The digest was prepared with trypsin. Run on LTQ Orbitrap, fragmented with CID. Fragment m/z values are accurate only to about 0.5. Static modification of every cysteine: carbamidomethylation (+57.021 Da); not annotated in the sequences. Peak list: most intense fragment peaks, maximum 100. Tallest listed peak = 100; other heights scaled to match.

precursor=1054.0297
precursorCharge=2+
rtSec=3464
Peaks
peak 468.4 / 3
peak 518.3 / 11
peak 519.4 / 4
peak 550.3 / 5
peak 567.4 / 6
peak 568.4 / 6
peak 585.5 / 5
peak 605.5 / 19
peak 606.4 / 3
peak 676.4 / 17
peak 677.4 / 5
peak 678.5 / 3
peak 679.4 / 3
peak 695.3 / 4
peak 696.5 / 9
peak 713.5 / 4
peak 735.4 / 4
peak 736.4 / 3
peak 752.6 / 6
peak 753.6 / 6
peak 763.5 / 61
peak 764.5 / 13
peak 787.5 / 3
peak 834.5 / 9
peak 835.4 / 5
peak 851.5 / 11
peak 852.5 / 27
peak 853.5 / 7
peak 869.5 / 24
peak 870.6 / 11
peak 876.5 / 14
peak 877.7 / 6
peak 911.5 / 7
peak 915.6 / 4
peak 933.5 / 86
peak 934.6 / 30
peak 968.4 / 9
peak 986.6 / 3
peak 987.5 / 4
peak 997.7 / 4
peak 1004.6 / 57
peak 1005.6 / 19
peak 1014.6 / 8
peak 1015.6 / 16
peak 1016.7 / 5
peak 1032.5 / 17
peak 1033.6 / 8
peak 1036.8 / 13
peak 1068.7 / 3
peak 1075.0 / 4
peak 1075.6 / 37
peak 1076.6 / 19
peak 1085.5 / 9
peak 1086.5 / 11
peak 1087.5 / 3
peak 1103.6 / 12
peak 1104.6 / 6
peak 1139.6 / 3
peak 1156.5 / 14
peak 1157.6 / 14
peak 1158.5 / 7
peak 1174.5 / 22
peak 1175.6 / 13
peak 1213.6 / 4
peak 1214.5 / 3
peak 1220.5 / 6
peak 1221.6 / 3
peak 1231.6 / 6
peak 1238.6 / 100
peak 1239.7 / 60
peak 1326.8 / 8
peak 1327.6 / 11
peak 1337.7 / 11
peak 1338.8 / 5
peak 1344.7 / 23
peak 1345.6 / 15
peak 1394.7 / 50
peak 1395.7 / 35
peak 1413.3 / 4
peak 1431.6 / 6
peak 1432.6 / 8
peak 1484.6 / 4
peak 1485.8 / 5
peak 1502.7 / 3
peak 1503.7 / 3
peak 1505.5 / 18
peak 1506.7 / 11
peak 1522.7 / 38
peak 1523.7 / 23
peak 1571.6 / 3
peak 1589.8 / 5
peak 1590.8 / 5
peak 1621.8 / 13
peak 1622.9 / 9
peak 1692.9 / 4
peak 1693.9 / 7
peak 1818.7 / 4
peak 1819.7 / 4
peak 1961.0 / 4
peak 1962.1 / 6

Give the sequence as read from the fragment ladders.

A precursor at m/z 1054.0297 with charge 2+ means a neutral mass of 2106.045 Da.

y ions in order from the C-terminus, measured from water plus a proton (19.018):
y(n) 518.3: +499.3 = a gap (residues unknown)
y(n) 605.5: +87.2 = S
y(n) 676.4: +70.9 = A
y(n) 763.5: +87.1 = S
y(n) 876.5: +113.0 = L/I
y(n) 933.5: +57.0 = G
y(n) 1004.6: +71.1 = A
y(n) 1075.6: +71.0 = A
y(n) 1238.6: +163.0 = Y
y(n) 1337.7: +99.1 = V
y(n) 1394.7: +57.0 = G
y(n) 1522.7: +128.0 = K/Q
y(n) 1621.8: +99.1 = V
y(n) 1692.9: +71.1 = A
From: last y ion; to: whole peptide (MH+); difference: 414.2 = a gap (residues unknown)

b ions in order from the N-terminus, measured from a proton (1.007):
b(n) 585.5: +584.5 = a gap (residues unknown)
b(n) 713.5: +128.0 = K/Q
b(n) 869.5: +156.0 = a gap that fits R, or G + V (order open)
b(n) 1032.5: +163.0 = Y
b(n) 1103.6: +71.1 = A
b(n) 1174.5: +70.9 = A
b(n) 1231.6: +57.1 = G
b(n) 1344.7: +113.1 = L/I
b(n) 1431.6: +86.9 = S
b(n) 1502.7: +71.1 = A
b(n) 1589.8: +87.1 = S
b(n) 1818.7: +228.9 = a gap that fits D + N, or K/Q + T (order open)
b(n) 1961.0: +142.3 = a mass that would fit A + A
Gap from the last b ion to MH+ - H2O: 128.0 = K/Q

What the steps support is [414.2 Da]AV(K/Q)GVYAAGLSAS[228.9 Da][142.3 Da](K/Q); they leave the rest open. Each L may be isoleucine.

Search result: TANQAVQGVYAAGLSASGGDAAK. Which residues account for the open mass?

TANQ accounts for the 414.2 gap (calc. 414.186).
GGD accounts for the 228.9 gap (calc. 229.070).
AA accounts for the 142.3 gap (calc. 142.074).
Calculated mass 2106.034 Da; observed 2106.045 Da.

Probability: 99%
Peak identities: 468.4 b5-18, 518.3 y6, 519.4 y6 13C, 567.4 b6-18, 585.5 b6, 605.5 y7, 606.4 y7 13C, 676.4 y8, 677.4 y8 13C, 695.3 b7-18, 696.5 b7-17, 713.5 b7, 763.5 y9, 764.5 y9 13C, 851.5 b9-18, 852.5 b9-17, 853.5 b9-17 13C, 869.5 b9, 870.6 b9 13C, 876.5 y10, 877.7 y10 13C, 933.5 y11, 934.6 y11 13C, 968.4 y21^2, 986.6 y12-18, 987.5 y12-17, 1004.6 y12, 1005.6 y12 13C, 1014.6 b10-18, 1015.6 b10-17, 1016.7 b10-17 13C, 1032.5 b10, 1033.6 b10 13C, 1075.6 y13, 1076.6 y13 13C, 1085.5 b11-18, 1086.5 b11-17, 1087.5 b11-17 13C, 1103.6 b11, 1104.6 b11 13C, 1156.5 b12-18, 1174.5 b12, 1175.6 b12 13C, 1213.6 b13-18, 1220.5 y14-18, 1231.6 b13, 1238.6 y14, 1239.7 y14 13C, 1326.8 b14-18, 1327.6 b14-17, 1337.7 y15, 1338.8 y15 13C, 1344.7 b14, 1345.6 b14 13C, 1394.7 y16, 1395.7 y16 13C, 1431.6 b15, 1484.6 b16-18, 1485.8 b16-17, 1502.7 b16, 1503.7 b16 13C, 1522.7 y17, 1523.7 y17 13C, 1589.8 b17, 1590.8 b17 13C, 1621.8 y18, 1622.9 y18 13C, 1692.9 y19, 1818.7 b20, 1819.7 b20 13C, 1961.0 b22, 1962.1 b22 13C